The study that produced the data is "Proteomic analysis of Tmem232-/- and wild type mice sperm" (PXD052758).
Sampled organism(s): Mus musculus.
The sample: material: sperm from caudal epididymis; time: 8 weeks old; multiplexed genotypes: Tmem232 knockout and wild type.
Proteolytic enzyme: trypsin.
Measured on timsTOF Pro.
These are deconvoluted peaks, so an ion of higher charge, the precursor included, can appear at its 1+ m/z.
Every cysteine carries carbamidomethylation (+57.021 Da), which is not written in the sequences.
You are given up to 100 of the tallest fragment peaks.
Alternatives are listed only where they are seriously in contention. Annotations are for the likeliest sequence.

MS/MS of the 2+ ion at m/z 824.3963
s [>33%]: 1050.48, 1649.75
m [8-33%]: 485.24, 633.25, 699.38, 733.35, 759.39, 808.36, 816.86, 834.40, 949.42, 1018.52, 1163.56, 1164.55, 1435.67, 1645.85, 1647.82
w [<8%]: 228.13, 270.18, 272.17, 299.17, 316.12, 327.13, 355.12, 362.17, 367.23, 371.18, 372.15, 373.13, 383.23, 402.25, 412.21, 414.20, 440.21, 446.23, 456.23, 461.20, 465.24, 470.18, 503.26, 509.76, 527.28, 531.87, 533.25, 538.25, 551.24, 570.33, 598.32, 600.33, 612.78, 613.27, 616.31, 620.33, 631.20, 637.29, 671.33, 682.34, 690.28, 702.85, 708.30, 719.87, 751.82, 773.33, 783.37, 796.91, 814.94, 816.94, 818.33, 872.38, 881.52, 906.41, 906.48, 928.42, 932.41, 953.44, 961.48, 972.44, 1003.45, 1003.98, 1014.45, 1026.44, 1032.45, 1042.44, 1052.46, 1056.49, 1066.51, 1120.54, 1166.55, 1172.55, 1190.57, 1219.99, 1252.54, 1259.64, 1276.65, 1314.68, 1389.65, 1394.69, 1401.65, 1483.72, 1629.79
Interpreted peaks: 272.17: y2+ +PR, 446.23: y4+ +SS, 733.35: y7+ +GTE, 834.40: y8+ +T, 949.42: y9+ +D, 1050.48: y10+ +T, 1163.56: y11+ +L, 1276.65: y12+ +L, 372.15: b4+, 485.24: b5+ +L, 598.32: b6+ +L, 699.38: b7+ +T, 972.44: b10+ +DTG, 932.41: y9-NH3+, 1032.45: y10-H2O+, 355.12: b4-NH3+, 682.34: b7-NH3+, 1056.49: b11-NH3+, 570.33: a6+, 299.17: internal ANL
Sequences that fit:
* ADANLLTDTGTESSPR (prob. 99%)
Elemental formula: C66H110N20O29; Intensity explained: 27%; Bonds covered: 9 of 15; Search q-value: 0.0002; Protein: Exosome complex component RRP46 (Exosc5, Q9CRA8); Measured neutral mass: 1646.778 Da; Order not shown by the fragments: A1-N4, T11-E12, P15-R16